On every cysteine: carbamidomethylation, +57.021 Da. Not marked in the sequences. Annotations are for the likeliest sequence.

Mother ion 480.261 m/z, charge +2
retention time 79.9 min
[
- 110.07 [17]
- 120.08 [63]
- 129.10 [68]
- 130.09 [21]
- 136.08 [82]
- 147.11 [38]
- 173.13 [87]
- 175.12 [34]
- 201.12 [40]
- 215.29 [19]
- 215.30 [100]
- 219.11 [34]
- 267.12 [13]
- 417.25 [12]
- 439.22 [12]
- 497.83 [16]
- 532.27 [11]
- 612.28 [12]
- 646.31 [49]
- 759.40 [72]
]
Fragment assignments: a2 at 173.13, y1 at 175.12, b2 at 201.12, y3 at 417.25, y4 at 532.27, y5 at 646.31, y6 at 759.40
Sequence: SIINDIER
P(correct): 0.99
Runners-up: none
Modified residues: none
Formula: C40H70N12O15
Calculated monoisotopic mass: 958.5084 Da
Explained intensity: 38%
Bonds covered: 5 of 7
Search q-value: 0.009
Measured neutral mass: 958.507 Da
Residues the ladder does not order: S1-I2, I6-E7

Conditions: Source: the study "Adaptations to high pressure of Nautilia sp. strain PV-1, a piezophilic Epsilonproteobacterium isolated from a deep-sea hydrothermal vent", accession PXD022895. Sample: Nautilia sp. PV-1. Recorded for this sample: strain: PV-1; material: cells; genome: NZ_CP026530. Proteins were digested with trypsin. Analysis was carried out on Q Exactive HF.